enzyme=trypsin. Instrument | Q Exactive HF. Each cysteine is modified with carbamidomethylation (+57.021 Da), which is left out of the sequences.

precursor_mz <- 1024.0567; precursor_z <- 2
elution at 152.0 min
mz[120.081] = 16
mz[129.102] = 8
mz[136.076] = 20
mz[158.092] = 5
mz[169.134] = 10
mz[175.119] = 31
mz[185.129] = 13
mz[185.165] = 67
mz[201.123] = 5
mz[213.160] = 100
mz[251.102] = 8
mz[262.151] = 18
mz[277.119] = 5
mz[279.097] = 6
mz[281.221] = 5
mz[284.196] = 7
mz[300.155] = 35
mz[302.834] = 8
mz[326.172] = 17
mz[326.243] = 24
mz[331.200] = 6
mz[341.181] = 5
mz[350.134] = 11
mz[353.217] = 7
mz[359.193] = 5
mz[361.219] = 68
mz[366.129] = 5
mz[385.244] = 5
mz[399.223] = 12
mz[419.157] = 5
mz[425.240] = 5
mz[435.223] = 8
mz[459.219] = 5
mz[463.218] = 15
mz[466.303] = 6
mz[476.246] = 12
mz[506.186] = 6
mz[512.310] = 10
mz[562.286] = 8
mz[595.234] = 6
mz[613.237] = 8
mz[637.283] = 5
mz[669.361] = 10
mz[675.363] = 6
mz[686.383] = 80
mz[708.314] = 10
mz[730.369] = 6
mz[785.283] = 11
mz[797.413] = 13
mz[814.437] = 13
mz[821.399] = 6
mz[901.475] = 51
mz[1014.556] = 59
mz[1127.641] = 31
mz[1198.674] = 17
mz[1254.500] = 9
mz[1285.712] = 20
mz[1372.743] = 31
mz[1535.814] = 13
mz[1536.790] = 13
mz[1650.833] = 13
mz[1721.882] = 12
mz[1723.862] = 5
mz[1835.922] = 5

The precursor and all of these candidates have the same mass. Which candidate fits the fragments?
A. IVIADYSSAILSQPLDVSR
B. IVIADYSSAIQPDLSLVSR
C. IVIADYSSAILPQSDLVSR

Option A. b and y ions matched in the spectrum: 18 for A, 15 for B and 16 for C.

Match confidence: firm
Interpreted peaks: 136.076 = imm(Y), 158.092 = y1-NH3, 175.119 = y1, 185.129 = IA internal, 185.165 = a2, 201.123 = LS internal, 213.160 = b2, 251.102 = YS internal, 262.151 = y2, 279.097 = DY internal, 284.196 = VIA internal, 300.155 = IAD internal, 326.172 = PLD internal, 326.243 = b3, 350.134 = ADY internal, 359.193 = SSAI internal, 361.219 = y3, 366.129 = DYS internal, 385.244 = SAIL internal, 399.223 = VIAD internal, 425.240 = PLDV internal, 459.219 = y4-NH3, 463.218 = IADY internal, 476.246 = y4, 512.310 = b5, 669.361 = y6-NH3, 686.383 = y6, 797.413 = y7-NH3, 814.437 = y7, 901.475 = y8, 1014.556 = y9, 1127.641 = y10, 1198.674 = y11, 1285.712 = y12, 1372.743 = y13, 1535.814 = y14, 1650.833 = y15, 1721.882 = y16